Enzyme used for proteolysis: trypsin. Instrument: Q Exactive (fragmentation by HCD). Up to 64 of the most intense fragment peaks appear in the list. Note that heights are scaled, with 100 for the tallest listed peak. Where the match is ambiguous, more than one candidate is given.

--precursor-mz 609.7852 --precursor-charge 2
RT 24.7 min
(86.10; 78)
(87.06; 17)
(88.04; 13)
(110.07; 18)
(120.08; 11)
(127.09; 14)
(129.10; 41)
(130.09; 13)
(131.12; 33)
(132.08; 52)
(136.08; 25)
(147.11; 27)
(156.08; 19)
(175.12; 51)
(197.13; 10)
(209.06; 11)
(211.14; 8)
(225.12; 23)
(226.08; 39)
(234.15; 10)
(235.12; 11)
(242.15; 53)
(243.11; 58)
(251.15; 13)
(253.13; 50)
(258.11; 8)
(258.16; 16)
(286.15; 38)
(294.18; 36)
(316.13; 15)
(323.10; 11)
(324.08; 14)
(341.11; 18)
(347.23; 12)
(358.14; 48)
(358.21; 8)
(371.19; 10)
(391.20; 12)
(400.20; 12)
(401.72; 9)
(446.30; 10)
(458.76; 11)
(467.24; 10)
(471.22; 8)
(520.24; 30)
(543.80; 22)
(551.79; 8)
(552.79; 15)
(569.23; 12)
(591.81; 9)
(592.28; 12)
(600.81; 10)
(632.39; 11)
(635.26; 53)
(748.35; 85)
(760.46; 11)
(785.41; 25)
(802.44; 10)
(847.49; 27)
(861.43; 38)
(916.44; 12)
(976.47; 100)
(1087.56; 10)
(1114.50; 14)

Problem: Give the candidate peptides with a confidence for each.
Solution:
* NQDILDETDR (prob. 0.99)

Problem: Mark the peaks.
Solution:
ion	m/z
y1	175.12
y3	391.20
y4	520.24
y5	635.26
y6	748.35
y7	861.43
y8	976.47
b2	243.11
b3	358.14
b4	471.22
b2-NH3	226.08
b3-NH3	341.11
a1	87.06
Imm-L/I	86.10
Imm-D	88.04

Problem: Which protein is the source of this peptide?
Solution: BRO1 domain-containing protein (PSYICH_LOCUS7960, A0A9P0CPY3), residues 283 to 292.

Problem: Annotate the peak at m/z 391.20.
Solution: You are looking at y3 at m/z 391.20, which corresponds to the last 3 residues (TDR), charge 1+.

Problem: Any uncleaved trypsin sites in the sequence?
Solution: No site was missed.